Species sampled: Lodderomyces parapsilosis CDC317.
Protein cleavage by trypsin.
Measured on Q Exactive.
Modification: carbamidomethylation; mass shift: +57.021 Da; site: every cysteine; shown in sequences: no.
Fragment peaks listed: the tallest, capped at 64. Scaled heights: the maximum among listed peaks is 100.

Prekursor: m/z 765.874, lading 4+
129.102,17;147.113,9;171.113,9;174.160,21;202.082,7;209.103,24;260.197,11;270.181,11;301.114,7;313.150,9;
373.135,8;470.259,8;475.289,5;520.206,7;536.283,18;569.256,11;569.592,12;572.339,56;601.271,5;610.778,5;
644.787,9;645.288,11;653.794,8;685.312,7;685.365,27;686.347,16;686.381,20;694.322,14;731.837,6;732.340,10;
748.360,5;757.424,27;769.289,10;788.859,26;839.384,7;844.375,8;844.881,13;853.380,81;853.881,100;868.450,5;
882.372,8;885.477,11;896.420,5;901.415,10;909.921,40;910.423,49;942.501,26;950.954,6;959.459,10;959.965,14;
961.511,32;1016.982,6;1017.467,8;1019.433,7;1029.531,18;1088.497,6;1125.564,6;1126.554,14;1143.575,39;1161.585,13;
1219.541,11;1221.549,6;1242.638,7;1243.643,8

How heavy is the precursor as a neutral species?
Applying (m/z − 1.00728) × 4 yields 3059.467 Da.

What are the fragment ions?
y(1)	147.11
y(2)	260.20
y(4)	475.29
y(5)	572.34
y(6)	686.38
y(7)	757.42
y(8)	885.48
y(9)	942.50
y(10)	1029.53
y(11)	1143.58
y(12)	1242.64
b(2)	209.10
b(7)	769.29
b(8)	882.37
b(9)	1019.43
b(11)	1219.54
b(12)^2+	653.79
b(14)^2+	731.84
b(15)^2+	788.86
b(16)^2+	853.38
b(16)^3+	569.26
b(17)^2+	909.92
b(18)^2+	959.46
b(21)^2+	1088.50
y(1)-H2O	129.10
y(8)-NH3	868.45
y(11)-H2O	1125.56
y(11)-NH3	1126.55
b(11)-H2O^2+	601.27
b(12)-H2O^2+	644.79
b(13)-H2O^2+	694.32
b(16)-H2O^2+	844.38
b(17)-NH3^2+	901.42
NS internal	202.08
GNE internal	301.11
PSQ internal	313.15
b(16)^3+ M+1	569.59
b(12)-H2O^2+ M+1	645.29
b(14)^2+ M+1	732.34
b(16)-H2O^2+ M+1	844.88
b(16)^2+ M+1	853.88
b(17)^2+ M+1	910.42
b(18)^2+ M+1	959.97
y(12) M+1	1243.64

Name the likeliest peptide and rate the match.
AHGSWDDIHTVSVGNELVNSGQANPSQIK (confident)

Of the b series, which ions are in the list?
b2, b7, b8, b9, b11, b12, b14, b15, b16, b17, b18 and b21.

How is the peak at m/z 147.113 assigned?
Assignment for m/z 147.113: y(1), i.e. the last residue (K), charge 1+.

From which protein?
Uncharacterized protein (MP65, G8BJX3, Candida parapsilosis), residues 199 to 227.